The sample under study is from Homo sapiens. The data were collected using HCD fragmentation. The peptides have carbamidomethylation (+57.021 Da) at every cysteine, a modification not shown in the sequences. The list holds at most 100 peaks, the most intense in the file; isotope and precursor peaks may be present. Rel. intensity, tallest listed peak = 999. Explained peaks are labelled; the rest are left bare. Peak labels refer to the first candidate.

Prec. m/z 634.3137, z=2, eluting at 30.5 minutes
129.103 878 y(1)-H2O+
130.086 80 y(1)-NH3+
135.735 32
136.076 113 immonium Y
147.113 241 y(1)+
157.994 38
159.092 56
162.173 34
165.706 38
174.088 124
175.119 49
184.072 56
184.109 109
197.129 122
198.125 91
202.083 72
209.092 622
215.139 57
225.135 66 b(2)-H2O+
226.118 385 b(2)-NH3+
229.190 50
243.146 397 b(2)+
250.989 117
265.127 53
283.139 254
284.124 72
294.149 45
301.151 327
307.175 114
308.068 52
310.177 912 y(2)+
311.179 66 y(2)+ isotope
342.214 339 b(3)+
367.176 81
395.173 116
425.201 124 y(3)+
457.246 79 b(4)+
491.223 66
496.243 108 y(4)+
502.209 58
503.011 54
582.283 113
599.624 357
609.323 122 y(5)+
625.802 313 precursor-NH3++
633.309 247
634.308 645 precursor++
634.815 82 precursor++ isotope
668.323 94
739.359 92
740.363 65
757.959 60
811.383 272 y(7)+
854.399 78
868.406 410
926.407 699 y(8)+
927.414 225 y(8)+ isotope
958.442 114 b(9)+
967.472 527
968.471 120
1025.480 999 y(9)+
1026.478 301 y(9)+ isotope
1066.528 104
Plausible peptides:
* NKVDSDLADYK: 0.99
Mods: none; Precursor mass error: +2.9 ppm; Intensity explained: 59%; Backbone bonds with an ion: 8 of 10; From protein: Phosphatidylinositol polyphosphate 5-phosphatase type IV (INPP5E, Q9NRR6); Position in protein: 210-220; Residues the ladder does not order: N1-K2, S5-D6